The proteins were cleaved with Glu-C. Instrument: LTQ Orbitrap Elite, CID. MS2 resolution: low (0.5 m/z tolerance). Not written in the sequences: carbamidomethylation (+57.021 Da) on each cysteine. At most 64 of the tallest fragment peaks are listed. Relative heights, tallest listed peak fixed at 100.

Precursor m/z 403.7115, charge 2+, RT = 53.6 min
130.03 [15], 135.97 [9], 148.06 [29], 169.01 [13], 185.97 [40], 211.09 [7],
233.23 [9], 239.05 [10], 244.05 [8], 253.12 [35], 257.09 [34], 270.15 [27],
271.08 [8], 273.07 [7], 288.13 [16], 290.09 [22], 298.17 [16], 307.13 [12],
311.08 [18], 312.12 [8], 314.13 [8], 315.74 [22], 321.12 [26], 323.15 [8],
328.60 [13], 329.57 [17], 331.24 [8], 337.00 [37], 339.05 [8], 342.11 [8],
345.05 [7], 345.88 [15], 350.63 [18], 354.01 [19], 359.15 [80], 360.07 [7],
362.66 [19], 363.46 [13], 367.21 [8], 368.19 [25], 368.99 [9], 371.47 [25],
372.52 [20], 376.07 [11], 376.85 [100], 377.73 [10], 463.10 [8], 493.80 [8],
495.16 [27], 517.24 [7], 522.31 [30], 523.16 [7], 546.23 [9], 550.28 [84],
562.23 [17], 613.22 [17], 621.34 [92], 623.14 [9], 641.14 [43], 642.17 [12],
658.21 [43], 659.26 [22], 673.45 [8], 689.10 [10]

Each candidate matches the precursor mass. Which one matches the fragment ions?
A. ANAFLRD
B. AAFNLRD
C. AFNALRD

Answer: A

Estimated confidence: confident, 99%
Marked peaks:
169.01 b2-17
185.97 b2
239.05 b3-18
257.09 b3
273.07 y2-17
290.09 y2
368.19 y6^2+
517.24 b5
550.28 y4
621.34 y5
673.45 b6